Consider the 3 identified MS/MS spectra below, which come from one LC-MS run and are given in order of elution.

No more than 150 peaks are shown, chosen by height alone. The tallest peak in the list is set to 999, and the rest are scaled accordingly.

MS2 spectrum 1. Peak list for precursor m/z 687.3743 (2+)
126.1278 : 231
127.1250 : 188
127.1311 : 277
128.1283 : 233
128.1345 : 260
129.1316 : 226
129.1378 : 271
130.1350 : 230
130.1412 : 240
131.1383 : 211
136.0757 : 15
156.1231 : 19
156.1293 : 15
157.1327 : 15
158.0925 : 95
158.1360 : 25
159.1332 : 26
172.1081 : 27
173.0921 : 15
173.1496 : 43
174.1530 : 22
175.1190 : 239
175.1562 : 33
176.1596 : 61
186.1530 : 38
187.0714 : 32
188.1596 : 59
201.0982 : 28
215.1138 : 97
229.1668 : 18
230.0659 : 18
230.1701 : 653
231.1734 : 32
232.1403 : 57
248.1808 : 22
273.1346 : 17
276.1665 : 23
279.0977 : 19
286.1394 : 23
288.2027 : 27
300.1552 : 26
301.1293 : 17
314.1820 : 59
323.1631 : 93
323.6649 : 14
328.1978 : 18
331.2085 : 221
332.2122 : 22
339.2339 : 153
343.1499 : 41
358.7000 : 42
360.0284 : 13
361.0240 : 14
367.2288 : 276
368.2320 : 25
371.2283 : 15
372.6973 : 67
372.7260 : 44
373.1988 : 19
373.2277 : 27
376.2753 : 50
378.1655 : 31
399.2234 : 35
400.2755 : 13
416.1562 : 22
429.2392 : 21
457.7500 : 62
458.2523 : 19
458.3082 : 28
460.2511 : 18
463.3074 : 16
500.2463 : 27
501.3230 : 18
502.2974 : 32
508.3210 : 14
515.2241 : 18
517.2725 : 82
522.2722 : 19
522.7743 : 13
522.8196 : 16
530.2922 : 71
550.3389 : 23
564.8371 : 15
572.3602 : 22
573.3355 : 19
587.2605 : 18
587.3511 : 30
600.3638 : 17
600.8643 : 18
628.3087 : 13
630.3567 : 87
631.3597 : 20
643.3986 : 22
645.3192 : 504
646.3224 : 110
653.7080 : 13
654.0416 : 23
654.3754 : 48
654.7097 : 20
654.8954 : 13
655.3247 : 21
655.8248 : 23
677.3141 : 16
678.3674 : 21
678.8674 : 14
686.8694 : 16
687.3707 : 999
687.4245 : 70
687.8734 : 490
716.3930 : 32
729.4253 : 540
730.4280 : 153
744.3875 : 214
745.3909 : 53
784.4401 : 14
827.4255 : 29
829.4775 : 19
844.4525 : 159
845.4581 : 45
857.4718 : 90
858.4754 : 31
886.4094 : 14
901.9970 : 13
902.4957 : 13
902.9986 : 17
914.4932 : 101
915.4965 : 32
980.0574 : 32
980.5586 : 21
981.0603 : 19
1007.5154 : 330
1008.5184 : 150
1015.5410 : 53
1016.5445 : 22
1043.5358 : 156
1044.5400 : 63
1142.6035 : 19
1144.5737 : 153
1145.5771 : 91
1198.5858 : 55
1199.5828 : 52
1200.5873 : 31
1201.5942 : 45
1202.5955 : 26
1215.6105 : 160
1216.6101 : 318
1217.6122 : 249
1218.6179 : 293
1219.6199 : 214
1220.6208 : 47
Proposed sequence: (tmt)-HYDVLGEVGR
Confidence: 0.99
Modified residues: a TMT 6/10/11-plex tag on the N-terminus; Explained intensity: 73%
Assigned peaks:
- reporter ion, 126.1278
- reporter ion, 127.1250
- reporter ion, 127.1311
- reporter ion, 128.1283
- reporter ion, 128.1345
- reporter ion, 129.1316
- reporter ion, 129.1378
- reporter ion, 130.1350
- reporter ion, 130.1412
- reporter ion, 131.1383
- immonium Y, 136.0757
- y1-NH3, 158.0925
- y1, 175.1190
- internal GE, 187.0714
- y2-NH3, 215.1138
- whole tag, 230.1701
- whole tag isotope, 231.1734
- y2, 232.1403
- internal YD, 279.0977
- internal GEV, 286.1394
- internal LGE, 300.1552
- y3-NH3, 314.1820
- y3, 331.2085
- y3 isotope, 332.2122
- a1, 339.2339
- b1, 367.2288
- b1 isotope, 368.2320
- internal YDV, 378.1655
- internal VLGE, 399.2234
- b5^2+, 429.2392
- b6^2+, 457.7500
- b6^2+ isotope, 458.2523
- y4, 460.2511
- y5-NH3, 500.2463
- a2, 502.2974
- y5, 517.2725
- b7^2+, 522.2722
- b7^2+ isotope, 522.7743
- b2, 530.2922
- y6, 630.3567
- y6 isotope, 631.3597
- b3, 645.3192
- b3 isotope, 646.3224
- precursor-H2O^2+, 678.3674
- precursor-H2O^2+ isotope, 678.8674
- precursor^2+, 687.3707
- precursor^2+ isotope, 687.8734
- a4, 716.3930
- y7, 729.4253
- y7 isotope, 730.4280
- b4, 744.3875
- b4 isotope, 745.3909
- y8-NH3, 827.4255
- a5, 829.4775
- y8, 844.4525
- y8 isotope, 845.4581
- b5, 857.4718
- b5 isotope, 858.4754
- b6, 914.4932
- b6 isotope, 915.4965
- y9, 1007.5154
- y9 isotope, 1008.5184
- a7, 1015.5410
- a7 isotope, 1016.5445
- b7, 1043.5358
- b7 isotope, 1044.5400
- b8, 1142.6035

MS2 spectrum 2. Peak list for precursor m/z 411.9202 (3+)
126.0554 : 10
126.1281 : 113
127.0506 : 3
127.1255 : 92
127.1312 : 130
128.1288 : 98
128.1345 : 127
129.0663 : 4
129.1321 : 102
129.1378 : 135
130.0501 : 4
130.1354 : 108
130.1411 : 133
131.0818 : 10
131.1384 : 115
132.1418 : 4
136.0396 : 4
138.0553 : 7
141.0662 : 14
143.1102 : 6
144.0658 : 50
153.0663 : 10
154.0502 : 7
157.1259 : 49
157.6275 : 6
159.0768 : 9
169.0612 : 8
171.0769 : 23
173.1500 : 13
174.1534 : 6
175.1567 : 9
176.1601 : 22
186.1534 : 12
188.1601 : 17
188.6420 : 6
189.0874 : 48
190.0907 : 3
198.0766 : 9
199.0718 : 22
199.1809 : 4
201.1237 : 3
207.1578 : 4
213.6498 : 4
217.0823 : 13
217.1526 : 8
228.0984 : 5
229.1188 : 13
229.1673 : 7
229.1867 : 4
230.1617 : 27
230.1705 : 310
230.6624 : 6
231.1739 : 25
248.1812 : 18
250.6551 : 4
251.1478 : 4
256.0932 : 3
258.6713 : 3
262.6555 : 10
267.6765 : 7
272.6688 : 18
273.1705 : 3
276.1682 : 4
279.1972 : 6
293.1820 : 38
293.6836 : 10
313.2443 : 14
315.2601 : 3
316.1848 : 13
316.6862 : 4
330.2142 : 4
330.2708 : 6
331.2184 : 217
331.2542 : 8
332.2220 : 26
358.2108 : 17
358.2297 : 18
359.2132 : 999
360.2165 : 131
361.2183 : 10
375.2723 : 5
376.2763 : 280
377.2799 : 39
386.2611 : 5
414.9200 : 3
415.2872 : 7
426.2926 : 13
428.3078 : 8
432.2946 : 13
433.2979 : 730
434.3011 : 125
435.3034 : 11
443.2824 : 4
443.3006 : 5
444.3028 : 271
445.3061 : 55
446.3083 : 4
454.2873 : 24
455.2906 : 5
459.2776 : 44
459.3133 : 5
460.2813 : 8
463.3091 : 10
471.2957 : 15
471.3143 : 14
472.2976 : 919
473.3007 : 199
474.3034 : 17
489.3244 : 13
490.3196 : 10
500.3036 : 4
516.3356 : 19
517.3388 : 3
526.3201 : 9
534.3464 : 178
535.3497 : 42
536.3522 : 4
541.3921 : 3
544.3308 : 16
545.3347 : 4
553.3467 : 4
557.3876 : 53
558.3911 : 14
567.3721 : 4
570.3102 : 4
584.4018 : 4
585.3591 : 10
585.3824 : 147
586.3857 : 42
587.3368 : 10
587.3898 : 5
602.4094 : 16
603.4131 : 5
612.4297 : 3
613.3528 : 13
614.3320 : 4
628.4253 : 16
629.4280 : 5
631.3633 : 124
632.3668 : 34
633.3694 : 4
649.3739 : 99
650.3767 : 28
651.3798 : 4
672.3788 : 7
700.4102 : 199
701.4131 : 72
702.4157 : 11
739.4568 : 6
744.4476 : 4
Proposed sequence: (tmt)-ELIDTGK(tmt)
Confidence: 0.99
Modified residues: a TMT 6/10/11-plex tag on the N-terminus and a TMT 6/10/11-plex tag on K7; Explained intensity: 89%
Assigned peaks:
- reporter ion, 126.1281
- reporter ion, 127.1255
- reporter ion, 127.1312
- reporter ion, 128.1288
- reporter ion, 128.1345
- reporter ion, 129.1321
- reporter ion, 129.1378
- reporter ion, 130.1354
- reporter ion, 130.1411
- internal TG-CO, 131.0818
- reporter ion, 131.1384
- reporter ion isotope, 132.1418
- internal TG-H2O, 141.0662
- internal TG, 159.0768
- y1^2+, 188.6420
- internal DT-CO, 189.0874
- internal DT-CO isotope, 190.0907
- internal DT-H2O, 199.0718
- internal ID-CO, 201.1237
- internal DT, 217.0823
- y2^2+, 217.1526
- internal ID, 229.1188
- whole tag, 230.1705
- whole tag isotope, 231.1739
- y3-H2O^2+, 258.6713
- y3^2+, 267.6765
- y4-H2O^2+, 316.1848
- y4-H2O^2+ isotope, 316.6862
- a1, 331.2184
- a1 isotope, 332.2220
- b1, 359.2132
- b1 isotope, 360.2165
- b1 2nd isotope, 361.2183
- y1, 376.2763
- y1 isotope, 377.2799
- y2-H2O, 415.2872
- y2, 433.2979
- y2 isotope, 434.3011
- y2 2nd isotope, 435.3034
- a2, 444.3028
- a2 isotope, 445.3061
- a2 2nd isotope, 446.3083
- b2-H2O, 454.2873
- b2-H2O isotope, 455.2906
- b2, 472.2976
- b2 isotope, 473.3007
- b2 2nd isotope, 474.3034
- y3-H2O, 516.3356
- y3-H2O isotope, 517.3388
- y3, 534.3464
- y3 isotope, 535.3497
- y3 2nd isotope, 536.3522
- a3, 557.3876
- a3 isotope, 558.3911
- b3-H2O, 567.3721
- b3, 585.3824
- b3 isotope, 586.3857
- b3 2nd isotope, 587.3898
- y4-H2O, 631.3633
- y4-H2O isotope, 632.3668
- y4-H2O 2nd isotope, 633.3694
- y4, 649.3739
- y4 isotope, 650.3767
- y4 2nd isotope, 651.3798
- b4, 700.4102
- b4 isotope, 701.4131
- b4 2nd isotope, 702.4157
- y5-H2O, 744.4476

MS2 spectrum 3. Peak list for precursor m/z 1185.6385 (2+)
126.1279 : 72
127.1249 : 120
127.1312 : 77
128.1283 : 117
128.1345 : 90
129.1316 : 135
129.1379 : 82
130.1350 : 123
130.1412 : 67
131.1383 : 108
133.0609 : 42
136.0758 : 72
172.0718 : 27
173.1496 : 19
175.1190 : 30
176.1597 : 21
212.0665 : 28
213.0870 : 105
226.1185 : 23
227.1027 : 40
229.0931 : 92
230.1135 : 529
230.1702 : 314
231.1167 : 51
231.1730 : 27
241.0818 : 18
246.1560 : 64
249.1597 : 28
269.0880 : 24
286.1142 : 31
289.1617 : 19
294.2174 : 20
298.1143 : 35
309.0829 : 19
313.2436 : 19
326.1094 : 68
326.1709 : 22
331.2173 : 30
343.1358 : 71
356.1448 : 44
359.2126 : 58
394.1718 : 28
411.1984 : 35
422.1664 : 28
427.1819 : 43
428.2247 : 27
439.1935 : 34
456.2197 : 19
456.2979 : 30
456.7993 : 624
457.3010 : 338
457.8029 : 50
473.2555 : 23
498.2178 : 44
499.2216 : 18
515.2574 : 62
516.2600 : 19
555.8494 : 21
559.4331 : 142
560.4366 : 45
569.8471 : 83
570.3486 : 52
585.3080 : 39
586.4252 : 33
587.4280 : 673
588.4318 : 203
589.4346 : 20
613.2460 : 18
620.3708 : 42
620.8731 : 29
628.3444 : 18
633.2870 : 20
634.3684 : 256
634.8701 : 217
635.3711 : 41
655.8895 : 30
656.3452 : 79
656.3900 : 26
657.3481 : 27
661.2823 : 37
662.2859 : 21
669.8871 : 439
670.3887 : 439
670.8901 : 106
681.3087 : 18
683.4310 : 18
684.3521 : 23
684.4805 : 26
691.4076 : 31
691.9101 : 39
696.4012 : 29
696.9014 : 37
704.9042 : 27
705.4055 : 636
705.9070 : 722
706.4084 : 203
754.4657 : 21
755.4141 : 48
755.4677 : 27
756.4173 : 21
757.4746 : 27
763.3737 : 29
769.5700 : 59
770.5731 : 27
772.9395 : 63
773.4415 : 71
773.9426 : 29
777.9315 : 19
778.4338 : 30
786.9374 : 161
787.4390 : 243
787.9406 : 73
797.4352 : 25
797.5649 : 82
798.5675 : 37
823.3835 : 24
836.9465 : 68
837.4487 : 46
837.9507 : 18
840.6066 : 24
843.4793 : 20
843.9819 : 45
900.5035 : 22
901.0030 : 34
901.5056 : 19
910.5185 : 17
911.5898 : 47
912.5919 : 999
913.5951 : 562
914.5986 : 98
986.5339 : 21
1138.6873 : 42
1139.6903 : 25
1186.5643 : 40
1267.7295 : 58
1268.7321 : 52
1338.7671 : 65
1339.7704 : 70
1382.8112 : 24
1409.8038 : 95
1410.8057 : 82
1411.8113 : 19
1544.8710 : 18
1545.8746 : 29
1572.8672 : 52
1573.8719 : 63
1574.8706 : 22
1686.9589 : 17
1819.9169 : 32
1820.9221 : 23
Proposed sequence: (tmt)-K(tmt)PIDPEEAAYINNGGIPN
Confidence: 0.99
Modified residues: a TMT 6/10/11-plex tag on the N-terminus and a TMT 6/10/11-plex tag on K1; Explained intensity: 64%
Assigned peaks:
- reporter ion, 126.1279
- reporter ion, 127.1249
- reporter ion, 127.1312
- reporter ion, 128.1283
- reporter ion, 128.1345
- reporter ion, 129.1316
- reporter ion, 129.1379
- reporter ion, 130.1350
- reporter ion, 130.1412
- reporter ion, 131.1383
- y1, 133.0609
- immonium Y, 136.0758
- internal NG, 172.0718
- y2-NH3, 213.0870
- internal PE, 227.1027
- internal NN, 229.0931
- y2, 230.1135
- whole tag, 230.1702
- y2 isotope, 231.1167
- whole tag isotope, 231.1730
- internal NNG, 286.1142
- y3-NH3, 326.1709
- internal NNGG, 343.1358
- internal PEE, 356.1448
- internal PEEA, 427.1819
- internal PEEAA, 498.2178
- internal PEEAA isotope, 499.2216
- a1, 559.4331
- a1 isotope, 560.4366
- b1, 587.4280
- b1 isotope, 588.4318
- b1 2nd isotope, 589.4346
- internal PEEAAY, 661.2823
- internal PEEAAY isotope, 662.2859
- internal PIDPEE, 681.3087
- b2, 684.4805
- b9-H2O^2+, 696.4012
- b9-H2O^2+ isotope, 696.9014
- b9^2+, 705.4055
- b9^2+ isotope, 705.9070
- b9^2+ 2nd isotope, 706.4084
- a3, 769.5700
- a3 isotope, 770.5731
- b10-H2O^2+, 777.9315
- b10-H2O^2+ isotope, 778.4338
- b10^2+, 786.9374
- b10^2+ isotope, 787.4390
- b10^2+ 2nd isotope, 787.9406
- b3, 797.5649
- b3 isotope, 798.5675
- b11^2+, 843.4793
- b12^2+, 900.5035
- b12^2+ isotope, 901.0030
- b12^2+ 2nd isotope, 901.5056
- b4, 912.5919
- b4 isotope, 913.5951
- b4 2nd isotope, 914.5986
- b6, 1138.6873
- b6 isotope, 1139.6903
- b7, 1267.7295
- b7 isotope, 1268.7321
- b8, 1338.7671
- b8 isotope, 1339.7704
- b9, 1409.8038
- b9 isotope, 1410.8057
- b9 2nd isotope, 1411.8113
- a10, 1544.8710
- a10 isotope, 1545.8746
- b10, 1572.8672
- b10 isotope, 1573.8719
- b10 2nd isotope, 1574.8706

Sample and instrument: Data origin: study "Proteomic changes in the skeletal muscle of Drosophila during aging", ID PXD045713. Species: Drosophila melanogaster. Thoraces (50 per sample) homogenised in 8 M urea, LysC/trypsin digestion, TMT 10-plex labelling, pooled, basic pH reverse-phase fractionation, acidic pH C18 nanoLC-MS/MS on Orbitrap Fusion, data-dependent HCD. Experimental condition: run type: fraction series; strain: w1118; material: thorax (skeletal muscle), male; mixed conditions: age 1 week and 8 weeks; fraction: 14. Protein cleavage by trypsin. Mass spectrometer Orbitrap Fusion, fragmentation HCD.